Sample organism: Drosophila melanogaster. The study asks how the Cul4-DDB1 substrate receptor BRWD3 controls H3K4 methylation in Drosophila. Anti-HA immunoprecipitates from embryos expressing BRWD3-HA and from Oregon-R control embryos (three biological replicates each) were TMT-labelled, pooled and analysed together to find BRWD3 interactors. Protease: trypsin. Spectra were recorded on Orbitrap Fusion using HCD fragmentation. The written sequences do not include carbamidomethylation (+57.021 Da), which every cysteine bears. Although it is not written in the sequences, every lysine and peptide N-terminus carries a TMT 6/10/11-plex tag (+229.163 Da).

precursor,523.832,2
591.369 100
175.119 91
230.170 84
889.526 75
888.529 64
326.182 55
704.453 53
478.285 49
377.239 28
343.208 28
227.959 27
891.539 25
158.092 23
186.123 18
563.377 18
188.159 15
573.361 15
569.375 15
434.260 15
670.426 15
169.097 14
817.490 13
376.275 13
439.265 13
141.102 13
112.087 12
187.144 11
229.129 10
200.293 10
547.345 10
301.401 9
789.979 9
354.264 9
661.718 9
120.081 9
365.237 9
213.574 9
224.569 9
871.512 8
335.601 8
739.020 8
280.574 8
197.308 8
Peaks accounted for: 175.119 = y1 | 343.208 = y3 | 569.375 = y5 | 670.426 = y6 | 377.239 = b1 | 478.285 = b2 | 591.369 = b3 | 704.453 = b4 | 158.092 = y1-NH3 | 229.129 = y2-NH3 | 326.182 = y3-NH3 | 439.265 = y4-NH3 | 573.361 = b3-H2O | 563.377 = a3 | 141.102 = internal PA-CO | 169.097 = internal PA | 112.087 = imm. R-NH3 | 120.081 = imm. F | 230.170 = tag ion
Putative peptide: FTILPAR (prob. 95%)
Monoisotopic mass: 1045.6487 Da
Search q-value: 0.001
Source protein: Tyrosine-protein phosphatase non-receptor type 9 (Ptpmeg2, Q9W323)
Taxon: Drosophila melanogaster
Measured neutral mass: 1045.649 Da